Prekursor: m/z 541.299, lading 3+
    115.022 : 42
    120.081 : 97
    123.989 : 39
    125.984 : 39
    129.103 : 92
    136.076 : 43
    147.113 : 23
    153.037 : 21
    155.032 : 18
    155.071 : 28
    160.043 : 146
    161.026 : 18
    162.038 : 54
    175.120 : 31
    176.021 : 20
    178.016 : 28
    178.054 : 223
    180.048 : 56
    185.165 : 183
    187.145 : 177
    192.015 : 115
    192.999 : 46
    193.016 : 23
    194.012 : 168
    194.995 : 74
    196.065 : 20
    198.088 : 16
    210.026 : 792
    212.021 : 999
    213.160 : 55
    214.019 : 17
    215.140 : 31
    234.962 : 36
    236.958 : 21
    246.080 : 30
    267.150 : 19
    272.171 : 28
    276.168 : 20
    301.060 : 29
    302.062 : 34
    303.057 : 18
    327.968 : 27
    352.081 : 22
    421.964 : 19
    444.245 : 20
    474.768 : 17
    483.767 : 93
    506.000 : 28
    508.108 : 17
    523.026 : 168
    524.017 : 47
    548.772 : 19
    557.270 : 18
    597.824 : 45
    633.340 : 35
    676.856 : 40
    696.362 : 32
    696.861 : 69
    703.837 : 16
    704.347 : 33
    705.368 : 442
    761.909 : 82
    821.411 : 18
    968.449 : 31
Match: VLGSALDSINHSRPR
Estimated confidence: 0.99
Also possible: -
Molecular formula: C68H116N24O22
Backbone bonds with an ion: 8 of 14
Fragment ions:
175.12	y1
185.17	a2
213.16	b2
272.17	y2
483.77	y8^2
597.82	y10^2
633.34	y11^2
676.86	y12^2
696.36	y13-18^2
696.86	y13-17^2
705.37	y13^2
761.91	y14^2

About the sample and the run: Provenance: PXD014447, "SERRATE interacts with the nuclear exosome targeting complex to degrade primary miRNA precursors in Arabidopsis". Sample organism: Arabidopsis thaliana. Proteolytic enzyme: trypsin. Acquisition instrument: Q Exactive.